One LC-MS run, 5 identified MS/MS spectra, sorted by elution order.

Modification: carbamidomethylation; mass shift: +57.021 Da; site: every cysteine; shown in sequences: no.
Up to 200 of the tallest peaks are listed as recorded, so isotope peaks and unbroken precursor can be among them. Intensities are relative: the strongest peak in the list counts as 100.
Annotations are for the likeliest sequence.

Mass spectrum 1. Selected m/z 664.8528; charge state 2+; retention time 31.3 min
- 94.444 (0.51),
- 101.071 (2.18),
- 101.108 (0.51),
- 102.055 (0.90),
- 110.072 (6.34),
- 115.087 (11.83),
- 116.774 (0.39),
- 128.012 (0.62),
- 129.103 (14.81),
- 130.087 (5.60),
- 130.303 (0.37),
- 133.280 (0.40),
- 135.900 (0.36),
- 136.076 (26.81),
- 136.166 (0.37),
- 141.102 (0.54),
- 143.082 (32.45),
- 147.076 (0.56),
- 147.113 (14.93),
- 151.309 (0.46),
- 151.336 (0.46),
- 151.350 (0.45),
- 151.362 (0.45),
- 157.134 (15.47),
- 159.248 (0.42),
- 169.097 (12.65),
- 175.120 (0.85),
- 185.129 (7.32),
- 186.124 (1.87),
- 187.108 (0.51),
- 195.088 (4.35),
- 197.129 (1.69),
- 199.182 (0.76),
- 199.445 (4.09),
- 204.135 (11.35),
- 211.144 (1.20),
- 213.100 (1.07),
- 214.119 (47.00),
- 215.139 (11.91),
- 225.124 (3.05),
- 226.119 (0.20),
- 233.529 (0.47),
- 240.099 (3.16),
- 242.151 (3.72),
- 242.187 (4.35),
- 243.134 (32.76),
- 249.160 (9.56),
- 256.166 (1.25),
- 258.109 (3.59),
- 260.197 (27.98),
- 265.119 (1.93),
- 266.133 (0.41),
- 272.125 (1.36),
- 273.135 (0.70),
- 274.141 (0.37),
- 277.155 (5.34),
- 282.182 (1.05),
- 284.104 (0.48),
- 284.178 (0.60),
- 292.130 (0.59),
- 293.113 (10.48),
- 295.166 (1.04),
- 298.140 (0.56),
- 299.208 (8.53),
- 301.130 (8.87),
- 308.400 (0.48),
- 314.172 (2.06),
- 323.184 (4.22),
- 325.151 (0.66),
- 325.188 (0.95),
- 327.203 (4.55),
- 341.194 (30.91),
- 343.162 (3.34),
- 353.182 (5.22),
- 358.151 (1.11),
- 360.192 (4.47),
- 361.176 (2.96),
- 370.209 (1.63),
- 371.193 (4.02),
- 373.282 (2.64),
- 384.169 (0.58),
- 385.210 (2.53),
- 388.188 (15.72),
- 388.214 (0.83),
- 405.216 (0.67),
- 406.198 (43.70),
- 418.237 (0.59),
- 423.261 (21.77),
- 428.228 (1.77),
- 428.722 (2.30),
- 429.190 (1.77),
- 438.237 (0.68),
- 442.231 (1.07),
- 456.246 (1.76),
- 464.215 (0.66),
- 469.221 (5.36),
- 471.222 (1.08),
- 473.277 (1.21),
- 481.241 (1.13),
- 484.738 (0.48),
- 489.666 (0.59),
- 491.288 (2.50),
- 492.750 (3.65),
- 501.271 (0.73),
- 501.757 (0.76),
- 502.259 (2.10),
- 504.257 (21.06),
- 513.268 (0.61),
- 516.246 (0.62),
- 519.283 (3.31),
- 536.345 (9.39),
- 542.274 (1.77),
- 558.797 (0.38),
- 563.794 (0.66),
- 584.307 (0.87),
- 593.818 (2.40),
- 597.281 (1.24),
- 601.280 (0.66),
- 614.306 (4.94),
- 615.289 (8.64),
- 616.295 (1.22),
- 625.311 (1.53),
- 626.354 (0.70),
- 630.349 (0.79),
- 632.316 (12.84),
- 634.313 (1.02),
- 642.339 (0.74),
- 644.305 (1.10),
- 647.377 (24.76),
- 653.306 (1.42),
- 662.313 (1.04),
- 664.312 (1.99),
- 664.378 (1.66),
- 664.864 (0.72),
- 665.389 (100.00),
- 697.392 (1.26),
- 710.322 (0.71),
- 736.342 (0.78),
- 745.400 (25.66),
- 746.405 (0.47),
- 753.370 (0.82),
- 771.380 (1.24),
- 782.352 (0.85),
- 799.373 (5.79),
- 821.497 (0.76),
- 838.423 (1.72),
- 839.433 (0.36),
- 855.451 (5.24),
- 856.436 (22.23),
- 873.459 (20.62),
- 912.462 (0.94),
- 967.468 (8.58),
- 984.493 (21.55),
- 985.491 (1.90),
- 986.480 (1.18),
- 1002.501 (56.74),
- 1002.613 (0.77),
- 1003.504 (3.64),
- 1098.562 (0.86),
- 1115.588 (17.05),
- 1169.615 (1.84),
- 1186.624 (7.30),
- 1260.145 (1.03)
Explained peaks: 147.11 -> y1 | 204.14 -> y2 | 341.19 -> y3 | 504.26 -> y4 | 632.32 -> y5 | 745.40 -> y6 | 873.46 -> y7 | 1002.50 -> y8 | 501.76 -> y8++ | 1115.59 -> y9 | 1186.62 -> y10 | 593.82 -> y10++ | 143.08 -> b2 | 214.12 -> b3 | 327.20 -> b4 | 456.25 -> b5 | 584.31 -> b6 | 697.39 -> b7 | 129.10 -> y1-H2O | 130.09 -> y1-NH3 | 187.11 -> y2-NH3 | 323.18 -> y3-H2O | 615.29 -> y5-NH3 | 856.44 -> y7-NH3 | 428.72 -> y7-NH3++ | 984.49 -> y8-H2O | 492.75 -> y8-H2O++ | 1098.56 -> y9-NH3 | 438.24 -> b5-H2O | 115.09 -> a2 | 186.12 -> a3 | 299.21 -> a4 | 157.13 -> int AI-CO | 185.13 -> int AI | 195.09 -> int HG | 215.14 -> int IE-CO | 225.12 -> int IE-H2O | 240.10 -> int EQ-H2O | 242.15 -> int QL | 243.13 -> int IE | 256.17 -> int AAI | 258.11 -> int EQ | 273.14 -> int YH-CO | 292.13 -> int QY | 301.13 -> int YH | 314.17 -> int AIE | 353.18 -> int IEQ-H2O | 358.15 -> int YHG | 370.21 -> int QLQ | 371.19 -> int IEQ | 385.21 -> int AAIE | 405.22 -> int LQY | 429.19 -> int QYH | 442.23 -> int AIEQ | 542.27 -> int LQYH | 101.07 -> imm Q | 101.11 -> imm K | 102.06 -> imm E | 110.07 -> imm H | 136.08 -> imm Y | 616.30 -> y5-NH3 13C | 746.41 -> y6 13C | 985.49 -> y8-H2O 13C | 1003.50 -> y8 13C
Peptide: AAAIEQLQYHGK
Probability: 99%
Calculated mass: 1327.6884 Da
Cleavages seen: 10 of 11
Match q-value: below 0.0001
From protein: Signal recognition particle-docking protein FtsY (ftsY, A0A0B7GXF9)
Residues: 130-141
Observed mass: 1327.691 Da
Order not shown by the fragments: none

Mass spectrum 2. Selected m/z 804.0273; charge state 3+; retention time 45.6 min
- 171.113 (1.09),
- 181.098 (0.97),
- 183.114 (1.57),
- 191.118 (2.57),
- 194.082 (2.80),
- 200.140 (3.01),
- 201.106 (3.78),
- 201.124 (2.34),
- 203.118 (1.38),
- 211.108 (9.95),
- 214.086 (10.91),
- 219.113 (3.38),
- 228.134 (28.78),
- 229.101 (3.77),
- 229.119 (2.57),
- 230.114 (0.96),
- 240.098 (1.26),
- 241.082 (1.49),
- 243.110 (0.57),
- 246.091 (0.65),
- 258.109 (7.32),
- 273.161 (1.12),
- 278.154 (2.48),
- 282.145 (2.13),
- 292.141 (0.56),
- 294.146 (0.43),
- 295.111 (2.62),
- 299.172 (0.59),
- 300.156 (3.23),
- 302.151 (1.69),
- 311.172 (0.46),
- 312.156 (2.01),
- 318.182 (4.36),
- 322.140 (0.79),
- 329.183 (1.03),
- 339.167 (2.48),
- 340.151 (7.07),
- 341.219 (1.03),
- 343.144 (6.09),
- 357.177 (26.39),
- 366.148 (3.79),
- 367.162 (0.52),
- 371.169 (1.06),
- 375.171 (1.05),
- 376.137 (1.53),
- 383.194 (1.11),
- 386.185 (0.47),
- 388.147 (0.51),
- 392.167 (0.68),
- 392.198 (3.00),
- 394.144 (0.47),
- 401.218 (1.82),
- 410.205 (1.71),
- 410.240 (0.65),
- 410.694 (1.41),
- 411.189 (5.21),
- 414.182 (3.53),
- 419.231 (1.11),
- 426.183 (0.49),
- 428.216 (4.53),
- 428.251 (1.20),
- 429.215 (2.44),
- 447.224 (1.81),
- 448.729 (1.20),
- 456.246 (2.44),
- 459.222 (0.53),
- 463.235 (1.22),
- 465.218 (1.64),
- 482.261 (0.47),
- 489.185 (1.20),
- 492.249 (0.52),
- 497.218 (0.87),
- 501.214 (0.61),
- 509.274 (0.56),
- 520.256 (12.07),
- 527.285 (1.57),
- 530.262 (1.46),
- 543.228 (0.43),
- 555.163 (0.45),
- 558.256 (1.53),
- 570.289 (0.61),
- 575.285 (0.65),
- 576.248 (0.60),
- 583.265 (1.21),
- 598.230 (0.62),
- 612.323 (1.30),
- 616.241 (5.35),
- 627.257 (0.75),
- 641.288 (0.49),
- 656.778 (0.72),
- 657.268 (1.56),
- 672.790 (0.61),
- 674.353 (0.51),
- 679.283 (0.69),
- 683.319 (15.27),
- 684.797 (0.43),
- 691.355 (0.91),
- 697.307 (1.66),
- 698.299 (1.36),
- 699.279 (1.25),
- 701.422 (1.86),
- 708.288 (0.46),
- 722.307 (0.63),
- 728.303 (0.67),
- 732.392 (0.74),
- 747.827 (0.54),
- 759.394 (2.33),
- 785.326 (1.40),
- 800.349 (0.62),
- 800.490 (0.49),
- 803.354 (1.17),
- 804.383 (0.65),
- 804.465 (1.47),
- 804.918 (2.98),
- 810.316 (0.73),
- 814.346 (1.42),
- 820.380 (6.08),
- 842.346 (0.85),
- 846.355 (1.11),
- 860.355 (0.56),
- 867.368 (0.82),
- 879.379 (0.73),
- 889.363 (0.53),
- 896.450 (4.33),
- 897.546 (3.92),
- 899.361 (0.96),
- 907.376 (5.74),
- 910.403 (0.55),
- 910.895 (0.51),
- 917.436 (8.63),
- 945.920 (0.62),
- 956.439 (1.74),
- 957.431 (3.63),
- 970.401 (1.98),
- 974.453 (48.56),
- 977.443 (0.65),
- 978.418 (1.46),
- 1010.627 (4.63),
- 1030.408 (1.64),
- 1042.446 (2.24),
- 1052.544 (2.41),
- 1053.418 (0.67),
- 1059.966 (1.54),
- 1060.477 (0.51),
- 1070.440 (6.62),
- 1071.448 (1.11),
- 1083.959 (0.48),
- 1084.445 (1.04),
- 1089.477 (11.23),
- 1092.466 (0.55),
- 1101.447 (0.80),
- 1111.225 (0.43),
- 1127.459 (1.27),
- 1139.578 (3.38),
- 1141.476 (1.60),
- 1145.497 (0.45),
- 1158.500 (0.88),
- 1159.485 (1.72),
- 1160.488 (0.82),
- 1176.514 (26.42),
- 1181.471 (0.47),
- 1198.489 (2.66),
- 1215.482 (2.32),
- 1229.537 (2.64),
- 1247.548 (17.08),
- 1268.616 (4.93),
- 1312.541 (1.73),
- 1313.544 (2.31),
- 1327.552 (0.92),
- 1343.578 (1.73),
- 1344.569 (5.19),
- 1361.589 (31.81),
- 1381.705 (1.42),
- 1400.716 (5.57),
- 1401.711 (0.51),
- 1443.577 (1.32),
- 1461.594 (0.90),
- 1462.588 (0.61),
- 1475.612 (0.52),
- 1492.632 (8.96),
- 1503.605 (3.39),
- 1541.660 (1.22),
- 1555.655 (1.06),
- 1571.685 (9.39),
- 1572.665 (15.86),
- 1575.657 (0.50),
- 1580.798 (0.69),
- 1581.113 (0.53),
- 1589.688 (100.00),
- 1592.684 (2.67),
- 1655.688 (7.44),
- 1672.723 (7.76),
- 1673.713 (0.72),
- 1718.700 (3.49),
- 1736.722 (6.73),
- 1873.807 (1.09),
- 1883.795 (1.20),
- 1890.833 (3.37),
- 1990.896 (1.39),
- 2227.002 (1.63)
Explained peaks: 278.15 -> y2 | 392.20 -> y3 | 463.24 -> y4 | 520.26 -> y5 | 683.32 -> y6 | 820.38 -> y7 | 410.69 -> y7++ | 917.44 -> y8 | 459.22 -> y8++ | 974.45 -> y9 | 1089.48 -> y10 | 1176.51 -> y11 | 1247.55 -> y12 | 1361.59 -> y13 | 1492.63 -> y14 | 1589.69 -> y15 | 1736.72 -> y16 | 1883.80 -> y17 | 228.13 -> b2 | 357.18 -> b3 | 456.25 -> b4 | 527.29 -> b5 | 674.35 -> b6 | 1890.83 -> b17 | 945.92 -> b17++ | 375.17 -> y3-NH3 | 957.43 -> y9-NH3 | 1158.50 -> y11-H2O | 1159.49 -> y11-NH3 | 1229.54 -> y12-H2O | 1343.58 -> y13-H2O | 1344.57 -> y13-NH3 | 672.79 -> y13-NH3++ | 1571.69 -> y15-H2O | 1672.72 -> y16-CH4SO | 1718.70 -> y16-H2O | 860.36 -> y16-NH3++ | 211.11 -> b2-NH3 | 339.17 -> b3-H2O | 340.15 -> b3-NH3 | 509.27 -> b5-H2O | 1873.81 -> b17-NH3 | 200.14 -> a2 | 329.18 -> a3 | 428.25 -> a4 | 171.11 -> int VA | 191.12 -> int AF-CO | 201.11 -> int PM-CO | 201.12 -> int EV-CO | 219.11 -> int AF | 229.10 -> int PM | 229.12 -> int EV | 230.11 -> int QE-CO | 240.10 -> int QE-H2O | 243.11 -> int GAN | 246.09 -> int MN | 258.11 -> int QE | 282.15 -> int EVA-H2O | 292.14 -> int GPH | 295.11 -> int FM[Oxidation] | 300.16 -> int EVA | 318.18 -> int VAF | 343.14 -> int PMN | 366.15 -> int AFM[Oxidation] | 376.14 -> int M[Oxidation]PM | 388.15 -> int NASD | 392.17 -> int FM[Oxidation]P | 414.18 -> int PMNA | 428.22 -> int QEVA | 447.22 -> int EVAF | 465.22 -> int VAFM[Oxidation] | 501.21 -> int PMNAS | 616.24 -> int PMNASD | 429.22 -> int QEVA 13C | 1160.49 -> y11-NH3 13C | 1673.71 -> y16-CH4SO 13C
Peptide: VQEVAFM[Oxidation]PMNASDGPHYGANMK
Probability: 99%
Calculated mass: 2409.0552 Da
Cleavages seen: 19 of 21
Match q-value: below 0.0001
From protein: 34 kDa membrane antigen (tpd, A0A0B7H054)
Residues: 133-154
Observed mass: 2409.060 Da
Order not shown by the fragments: V1-Q2, M21-K22

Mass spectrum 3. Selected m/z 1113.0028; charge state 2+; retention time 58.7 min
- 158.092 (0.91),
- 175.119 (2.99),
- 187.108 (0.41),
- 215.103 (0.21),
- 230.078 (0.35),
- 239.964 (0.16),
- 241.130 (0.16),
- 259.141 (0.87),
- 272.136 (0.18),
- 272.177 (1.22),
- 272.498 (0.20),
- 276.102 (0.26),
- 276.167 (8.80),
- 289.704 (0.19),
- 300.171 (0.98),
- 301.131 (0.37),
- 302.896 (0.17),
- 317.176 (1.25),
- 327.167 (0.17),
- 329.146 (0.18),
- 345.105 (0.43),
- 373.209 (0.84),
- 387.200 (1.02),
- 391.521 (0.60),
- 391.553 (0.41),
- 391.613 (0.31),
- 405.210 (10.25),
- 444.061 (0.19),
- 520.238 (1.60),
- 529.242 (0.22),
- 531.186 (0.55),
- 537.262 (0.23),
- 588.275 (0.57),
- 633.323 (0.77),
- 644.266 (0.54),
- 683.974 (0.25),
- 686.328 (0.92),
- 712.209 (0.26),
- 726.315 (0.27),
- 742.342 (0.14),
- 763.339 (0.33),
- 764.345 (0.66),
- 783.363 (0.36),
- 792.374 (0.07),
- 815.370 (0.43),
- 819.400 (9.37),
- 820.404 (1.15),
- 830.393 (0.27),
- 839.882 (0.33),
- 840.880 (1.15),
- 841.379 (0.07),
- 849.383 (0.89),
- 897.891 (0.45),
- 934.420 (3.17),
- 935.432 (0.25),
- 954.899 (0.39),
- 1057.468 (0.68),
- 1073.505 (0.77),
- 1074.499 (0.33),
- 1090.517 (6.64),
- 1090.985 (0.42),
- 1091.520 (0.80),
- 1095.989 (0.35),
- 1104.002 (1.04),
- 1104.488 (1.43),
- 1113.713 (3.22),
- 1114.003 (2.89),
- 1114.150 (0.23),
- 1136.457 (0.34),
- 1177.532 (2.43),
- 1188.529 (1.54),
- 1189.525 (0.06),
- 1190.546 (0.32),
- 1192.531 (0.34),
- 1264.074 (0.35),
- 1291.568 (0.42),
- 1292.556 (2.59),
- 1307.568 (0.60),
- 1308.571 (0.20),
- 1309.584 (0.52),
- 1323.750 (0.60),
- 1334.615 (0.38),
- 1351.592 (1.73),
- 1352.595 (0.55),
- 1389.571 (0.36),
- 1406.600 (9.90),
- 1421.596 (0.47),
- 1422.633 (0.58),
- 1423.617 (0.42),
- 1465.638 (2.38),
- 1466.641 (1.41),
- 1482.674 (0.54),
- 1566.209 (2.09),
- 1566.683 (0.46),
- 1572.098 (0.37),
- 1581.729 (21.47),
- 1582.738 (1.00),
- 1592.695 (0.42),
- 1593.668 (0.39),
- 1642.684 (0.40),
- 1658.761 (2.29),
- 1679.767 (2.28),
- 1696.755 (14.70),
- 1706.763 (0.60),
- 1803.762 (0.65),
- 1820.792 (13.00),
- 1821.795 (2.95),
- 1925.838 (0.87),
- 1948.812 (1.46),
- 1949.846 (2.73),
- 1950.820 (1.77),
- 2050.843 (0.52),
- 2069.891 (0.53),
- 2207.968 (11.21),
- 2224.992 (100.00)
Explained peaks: 175.12 -> y1 | 276.17 -> y2 | 405.21 -> y3 | 520.24 -> y4 | 633.32 -> y5 | 819.40 -> y6 | 934.42 -> y7 | 1482.67 -> y11 | 1581.73 -> y12 | 1696.76 -> y13 | 1925.84 -> y15 | 300.17 -> b2 | 529.24 -> b4 | 644.27 -> b5 | 1291.57 -> b10 | 1406.60 -> b11 | 1820.79 -> b14 | 1949.85 -> b15 | 158.09 -> y1-NH3 | 259.14 -> y2-NH3 | 387.20 -> y3-H2O | 1073.51 -> y8-NH3 | 1188.53 -> y9-NH3 | 1351.59 -> y10-NH3 | 1465.64 -> y11-NH3 | 839.88 -> y13-H2O++ | 897.89 -> y14-NH3++ | 954.90 -> y15-NH3++ | 726.32 -> b6-NH3 | 1389.57 -> b11-NH3 | 1803.76 -> b14-NH3 | 272.18 -> a2 | 1104.00 -> parent-H2O++ | 1104.49 -> parent-NH3++ | 2224.99 -> parent | 187.11 -> int DV-CO | 215.10 -> int DV | 230.08 -> int ND | 272.14 -> int DR | 301.13 -> int WN | 329.15 -> int DVN | 345.11 -> int NDD | 531.19 -> int WNDD | 820.40 -> y6 13C | 935.43 -> y7 13C | 1074.50 -> y8-NH3 13C | 1189.53 -> y9-NH3 13C | 1352.60 -> y10-NH3 13C | 1466.64 -> y11-NH3 13C | 1582.74 -> y12 13C | 1821.80 -> b14 13C
Peptide: LWNDDVNYDRDWIDETR
Probability: 99%
Calculated mass: 2223.9821 Da
Cleavages seen: 11 of 16
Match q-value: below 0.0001
From protein: FprA family A-type flavoprotein (FUT82_13570, A0A0B7GWN0)
Residues: 179-195
Observed mass: 2223.991 Da
Order not shown by the fragments: L1-W2, N3-D4, N7-R10

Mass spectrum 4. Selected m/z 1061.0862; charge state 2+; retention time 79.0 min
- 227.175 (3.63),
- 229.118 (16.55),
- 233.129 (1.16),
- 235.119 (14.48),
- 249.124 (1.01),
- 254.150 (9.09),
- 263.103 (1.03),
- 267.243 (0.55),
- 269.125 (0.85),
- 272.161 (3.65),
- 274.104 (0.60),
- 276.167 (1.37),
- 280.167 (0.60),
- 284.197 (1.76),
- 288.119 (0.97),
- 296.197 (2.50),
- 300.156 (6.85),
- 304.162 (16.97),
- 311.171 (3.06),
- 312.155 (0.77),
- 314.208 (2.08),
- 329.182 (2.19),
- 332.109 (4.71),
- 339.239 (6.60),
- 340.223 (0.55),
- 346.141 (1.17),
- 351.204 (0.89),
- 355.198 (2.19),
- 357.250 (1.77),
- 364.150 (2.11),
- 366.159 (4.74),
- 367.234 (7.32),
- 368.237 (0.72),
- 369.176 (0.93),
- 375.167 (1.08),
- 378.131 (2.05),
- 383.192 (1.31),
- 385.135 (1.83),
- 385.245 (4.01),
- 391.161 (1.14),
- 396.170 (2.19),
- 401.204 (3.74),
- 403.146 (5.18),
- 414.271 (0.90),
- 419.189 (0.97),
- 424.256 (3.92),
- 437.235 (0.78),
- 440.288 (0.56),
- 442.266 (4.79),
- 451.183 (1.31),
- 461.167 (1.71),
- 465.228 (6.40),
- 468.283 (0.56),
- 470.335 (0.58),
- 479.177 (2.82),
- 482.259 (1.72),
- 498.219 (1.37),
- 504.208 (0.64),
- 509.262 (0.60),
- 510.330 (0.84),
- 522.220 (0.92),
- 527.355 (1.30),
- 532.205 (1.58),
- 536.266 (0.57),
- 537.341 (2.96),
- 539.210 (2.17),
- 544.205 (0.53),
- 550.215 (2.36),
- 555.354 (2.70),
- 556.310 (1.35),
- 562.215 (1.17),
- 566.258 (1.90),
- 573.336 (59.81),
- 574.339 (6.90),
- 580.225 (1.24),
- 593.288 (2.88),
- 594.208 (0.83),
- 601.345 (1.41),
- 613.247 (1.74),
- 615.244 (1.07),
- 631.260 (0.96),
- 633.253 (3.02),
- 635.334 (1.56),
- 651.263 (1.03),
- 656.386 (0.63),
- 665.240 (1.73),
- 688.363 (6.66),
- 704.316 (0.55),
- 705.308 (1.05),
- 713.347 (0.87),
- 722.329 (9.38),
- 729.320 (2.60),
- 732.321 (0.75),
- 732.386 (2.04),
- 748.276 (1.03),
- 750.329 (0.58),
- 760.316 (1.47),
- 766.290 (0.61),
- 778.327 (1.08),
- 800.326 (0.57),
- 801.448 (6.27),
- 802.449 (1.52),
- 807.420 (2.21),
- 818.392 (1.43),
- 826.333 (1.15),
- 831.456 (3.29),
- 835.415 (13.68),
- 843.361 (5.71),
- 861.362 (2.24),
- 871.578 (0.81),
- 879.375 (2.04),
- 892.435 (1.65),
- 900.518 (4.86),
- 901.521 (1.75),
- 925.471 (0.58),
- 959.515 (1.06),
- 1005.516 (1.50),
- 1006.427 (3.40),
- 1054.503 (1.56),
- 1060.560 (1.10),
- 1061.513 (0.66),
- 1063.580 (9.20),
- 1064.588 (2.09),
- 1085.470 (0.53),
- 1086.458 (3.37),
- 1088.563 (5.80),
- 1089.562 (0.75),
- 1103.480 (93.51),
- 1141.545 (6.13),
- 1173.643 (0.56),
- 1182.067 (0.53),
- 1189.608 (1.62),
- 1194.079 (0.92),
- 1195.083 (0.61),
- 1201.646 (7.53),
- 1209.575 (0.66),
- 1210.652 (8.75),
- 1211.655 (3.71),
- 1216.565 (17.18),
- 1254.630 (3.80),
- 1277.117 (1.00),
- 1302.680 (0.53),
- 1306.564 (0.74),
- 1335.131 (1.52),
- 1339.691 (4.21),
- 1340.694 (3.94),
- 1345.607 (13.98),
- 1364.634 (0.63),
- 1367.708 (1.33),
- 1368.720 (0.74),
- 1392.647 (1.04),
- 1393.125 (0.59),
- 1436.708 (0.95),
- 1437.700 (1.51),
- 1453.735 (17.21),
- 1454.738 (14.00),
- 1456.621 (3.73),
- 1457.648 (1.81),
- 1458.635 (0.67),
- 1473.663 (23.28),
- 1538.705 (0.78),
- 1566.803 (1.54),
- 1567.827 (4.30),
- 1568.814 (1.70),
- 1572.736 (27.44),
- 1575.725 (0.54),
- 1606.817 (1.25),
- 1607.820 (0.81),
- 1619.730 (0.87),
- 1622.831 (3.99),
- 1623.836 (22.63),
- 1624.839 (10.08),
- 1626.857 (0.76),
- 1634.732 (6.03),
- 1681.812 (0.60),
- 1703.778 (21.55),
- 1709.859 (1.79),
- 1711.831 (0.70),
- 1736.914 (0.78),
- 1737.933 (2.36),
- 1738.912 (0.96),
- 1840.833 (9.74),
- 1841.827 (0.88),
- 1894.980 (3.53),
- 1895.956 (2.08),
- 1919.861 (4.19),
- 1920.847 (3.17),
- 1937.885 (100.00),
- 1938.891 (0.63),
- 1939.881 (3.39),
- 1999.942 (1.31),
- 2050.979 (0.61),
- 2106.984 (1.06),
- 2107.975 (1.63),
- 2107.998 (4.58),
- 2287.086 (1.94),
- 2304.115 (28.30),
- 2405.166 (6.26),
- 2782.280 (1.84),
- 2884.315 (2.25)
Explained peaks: 276.17 -> y2 | 573.34 -> y5 | 688.36 -> y6 | 801.45 -> y7 | 900.52 -> y8 | 1063.58 -> y9 | 1210.65 -> y10 | 1339.69 -> y11 | 1453.74 -> y12 | 1623.84 -> y14 | 1736.91 -> y15 | 1894.98 -> y17 | 227.18 -> b2 | 314.21 -> b3 | 385.25 -> b4 | 555.35 -> b6 | 556.31 -> y5-NH3 | 1436.71 -> y12-NH3 | 1606.82 -> y14-NH3 | 296.20 -> b3-H2O | 367.23 -> b4-H2O | 537.34 -> b6-H2O | 357.25 -> a4 | 527.36 -> a6 | 254.15 -> int ISA-H2O | 272.16 -> int ISA | 284.20 -> int LGI | 329.18 -> int SALG | 391.16 -> int NEF | 368.24 -> b4-H2O 13C | 574.34 -> y5 13C | 802.45 -> y7 13C | 901.52 -> y8 13C | 1064.59 -> y9 13C | 1211.66 -> y10 13C | 1340.69 -> y11 13C | 1437.70 -> y12-NH3 13C | 1454.74 -> y12 13C | 1607.82 -> y14-NH3 13C | 1624.84 -> y14 13C
Peptide: LISALGINEFYVLDPSITR
Probability: 99%
Calculated mass: 2120.1518 Da
Cleavages seen: 14 of 18
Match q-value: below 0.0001
From protein: Histidine--tRNA ligase (hisS, A0AAE6M688)
Residues: 259-277
Observed mass: 2120.158 Da
Order not shown by the fragments: P15-I17, T18-R19
Probably co-isolated: DIATDDFTPVGIPHMVQEIPYNYFDER [z=3] - 229.12 -> b2 | 300.16 -> b3 | 304.16 -> y2 | 401.20 -> b4 | 419.19 -> y3 | 566.26 -> y4 | 631.26 -> b6 | 729.32 -> y5 | 778.33 -> b7 | 843.36 -> y6 | 879.38 -> b8 | 1006.43 -> y7 | 1103.48 -> y8 | 1216.57 -> y9 | 1345.61 -> y10 | 1473.66 -> y11 | 1572.74 -> y12 | 1703.78 -> y13 | 1840.83 -> y14 | 1937.89 -> y15 | 2050.98 -> y16 | 2108.00 -> y17 | 2304.12 -> y19 | 2405.17 -> y20 | 2782.28 -> y23

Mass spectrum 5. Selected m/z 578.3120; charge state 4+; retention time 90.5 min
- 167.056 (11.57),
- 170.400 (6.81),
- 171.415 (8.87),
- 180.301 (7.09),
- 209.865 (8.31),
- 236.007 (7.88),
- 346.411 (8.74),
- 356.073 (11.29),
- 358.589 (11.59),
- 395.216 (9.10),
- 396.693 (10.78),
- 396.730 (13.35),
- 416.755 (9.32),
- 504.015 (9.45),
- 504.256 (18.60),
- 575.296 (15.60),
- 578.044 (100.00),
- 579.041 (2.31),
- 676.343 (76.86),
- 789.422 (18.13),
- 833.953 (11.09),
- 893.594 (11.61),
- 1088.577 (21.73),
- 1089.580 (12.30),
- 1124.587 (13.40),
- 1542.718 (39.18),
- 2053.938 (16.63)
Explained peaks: 504.26 -> y4 | 575.30 -> y5 | 676.34 -> y6 | 789.42 -> y7 | 395.22 -> y7++ | 1088.58 -> y10 | 1089.58 -> y10 13C
Peptide: SPTVFHVIQNVADILTAHGYK
Probability: 90%
Calculated mass: 2309.2168 Da
Cleavages seen: 5 of 20
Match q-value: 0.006
From protein: M18 family aminopeptidase (apeB, A0A0B7GVI8)
Residues: 14-34
Observed mass: 2309.219 Da
Order not shown by the fragments: S1-V11, A12-I14, H18-K21

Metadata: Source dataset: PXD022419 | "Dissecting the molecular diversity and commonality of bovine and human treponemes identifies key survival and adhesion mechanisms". Sample conditions: organism: Treponema phagedenis; material: cell pellet. Protein digestion was performed with trypsin. Tandem mass spectra were obtained on Q Exactive.